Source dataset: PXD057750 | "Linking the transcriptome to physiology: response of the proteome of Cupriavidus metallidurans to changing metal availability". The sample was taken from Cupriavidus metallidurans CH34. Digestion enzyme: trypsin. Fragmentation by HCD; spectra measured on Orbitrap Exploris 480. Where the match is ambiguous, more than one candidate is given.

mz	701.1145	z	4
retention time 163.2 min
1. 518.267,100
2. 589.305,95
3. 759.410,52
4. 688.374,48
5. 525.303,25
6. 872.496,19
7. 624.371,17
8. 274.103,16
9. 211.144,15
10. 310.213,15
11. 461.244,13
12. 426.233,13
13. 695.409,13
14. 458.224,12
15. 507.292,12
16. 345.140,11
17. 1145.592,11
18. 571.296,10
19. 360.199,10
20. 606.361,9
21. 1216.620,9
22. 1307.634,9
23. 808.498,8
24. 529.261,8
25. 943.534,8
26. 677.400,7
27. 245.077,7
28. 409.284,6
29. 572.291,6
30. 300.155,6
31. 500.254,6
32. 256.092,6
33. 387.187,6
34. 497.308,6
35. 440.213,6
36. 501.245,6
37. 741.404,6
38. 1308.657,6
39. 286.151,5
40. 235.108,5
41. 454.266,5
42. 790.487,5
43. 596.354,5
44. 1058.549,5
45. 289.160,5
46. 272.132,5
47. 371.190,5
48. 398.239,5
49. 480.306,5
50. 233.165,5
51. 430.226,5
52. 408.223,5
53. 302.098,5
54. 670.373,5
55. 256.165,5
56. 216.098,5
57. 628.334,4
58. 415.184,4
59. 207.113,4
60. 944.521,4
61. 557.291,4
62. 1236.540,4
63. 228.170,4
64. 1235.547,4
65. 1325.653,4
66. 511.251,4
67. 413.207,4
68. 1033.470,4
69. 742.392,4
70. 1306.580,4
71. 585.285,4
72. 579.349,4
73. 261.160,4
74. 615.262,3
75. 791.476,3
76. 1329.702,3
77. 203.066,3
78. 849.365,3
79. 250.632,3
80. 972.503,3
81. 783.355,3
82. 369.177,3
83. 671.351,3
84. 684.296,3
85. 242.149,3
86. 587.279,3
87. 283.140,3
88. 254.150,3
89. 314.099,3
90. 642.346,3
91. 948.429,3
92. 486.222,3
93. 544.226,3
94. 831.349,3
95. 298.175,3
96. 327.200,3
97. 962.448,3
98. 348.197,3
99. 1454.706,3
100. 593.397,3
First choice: AGSPLVVALGEDESFLASDALAVAGTANR, probability 99%
Mods: none | Precursor mass error: +1.6 ppm | Matched intensity: 81% | Taxon: Cupriavidus metallidurans | Order taken from the database: A1-S3, P4-L5, G10-S14, N28-R29
Marked peaks:
mz,ion
203.066,int SD
207.113,int SF-CO
211.144,int PL
216.098,b3
233.165,int FL-CO
235.108,int SF
242.149,int ALG
245.077,int ED
250.632,y5-H2O(2+)
256.092,int ASD-H2O
256.165,int ALA
261.160,int FL
272.132,y2-NH3
274.103,int ASD
286.151,y6-H2O(2+)
289.160,y2
298.175,int SPL
300.155,int LGE
302.098,int GED
310.213,int PLV
345.140,int ASDA
360.199,y3
371.190,int ALGE
387.187,int LASD
398.239,a5
408.223,b5-H2O
409.284,int PLVV
415.184,int LGED
426.233,b5
461.244,y4
497.308,a6
500.254,y5-H2O
501.245,y5-NH3
507.292,b6-H2O
518.267,y5
525.303,b6
571.296,y6-H2O
589.305,y6
593.397,int PLVVAL
606.361,b7-H2O
624.371,b7
671.351,y7-NH3
677.400,b8-H2O
688.374,y7
695.409,b8
741.404,y8-H2O
742.392,y8-NH3
759.410,y8
790.487,b9-H2O
808.498,b9
872.496,y9
943.534,y10
1058.549,y11
1145.592,y12
1216.620,y13
1307.634,b14-H2O
1325.653,b14
1329.702,y14
1454.706,b15-H2O